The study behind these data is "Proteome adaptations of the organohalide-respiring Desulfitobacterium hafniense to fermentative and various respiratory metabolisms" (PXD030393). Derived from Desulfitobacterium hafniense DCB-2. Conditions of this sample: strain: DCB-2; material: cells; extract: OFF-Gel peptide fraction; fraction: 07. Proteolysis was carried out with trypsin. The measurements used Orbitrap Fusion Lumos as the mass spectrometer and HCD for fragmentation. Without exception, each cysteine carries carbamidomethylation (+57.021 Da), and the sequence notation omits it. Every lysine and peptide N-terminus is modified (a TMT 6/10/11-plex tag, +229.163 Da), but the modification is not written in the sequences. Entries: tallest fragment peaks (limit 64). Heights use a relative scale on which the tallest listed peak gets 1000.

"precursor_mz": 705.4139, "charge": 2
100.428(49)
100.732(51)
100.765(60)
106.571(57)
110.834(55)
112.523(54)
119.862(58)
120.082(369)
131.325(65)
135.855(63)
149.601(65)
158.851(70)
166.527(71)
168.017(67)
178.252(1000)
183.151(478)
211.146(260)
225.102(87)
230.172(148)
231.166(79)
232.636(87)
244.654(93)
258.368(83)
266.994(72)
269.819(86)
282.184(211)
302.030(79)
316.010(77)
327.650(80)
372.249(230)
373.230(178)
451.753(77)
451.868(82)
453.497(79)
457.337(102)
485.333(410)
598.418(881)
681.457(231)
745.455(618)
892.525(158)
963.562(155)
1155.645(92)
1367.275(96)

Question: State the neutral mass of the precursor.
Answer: First m/z − 1.00728, then × 2: 1408.813 Da.

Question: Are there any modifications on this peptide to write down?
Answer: Yes, it has oxidation on M5.

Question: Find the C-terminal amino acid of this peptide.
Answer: It is phenylalanine (F).

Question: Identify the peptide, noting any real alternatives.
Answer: AAILM[Oxidation]FAPLAF
Posterior probability: 99%

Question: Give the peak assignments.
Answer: {"120.08": "imm. F", "230.17": "tag ion", "282.18": "internal APL", "372.25": "b2", "457.34": "a3", "485.33": "b3", "598.42": "b4", "681.46": "b5-CH4SO", "745.46": "b5", "892.53": "b6", "963.56": "b7"}

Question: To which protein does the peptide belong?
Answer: Uracil-xanthine permease (Dhaf_3856, B8FS84), residues 227 to 237.

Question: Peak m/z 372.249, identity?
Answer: The peak at m/z 372.249 is assigned to b2, which represents the first 2 residues (AA), charge 1+.

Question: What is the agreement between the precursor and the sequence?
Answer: Theory gives m/z 705.4068; the error is then +10.0 ppm.

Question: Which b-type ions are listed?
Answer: b2, b3, b4, b5, b6 and b7.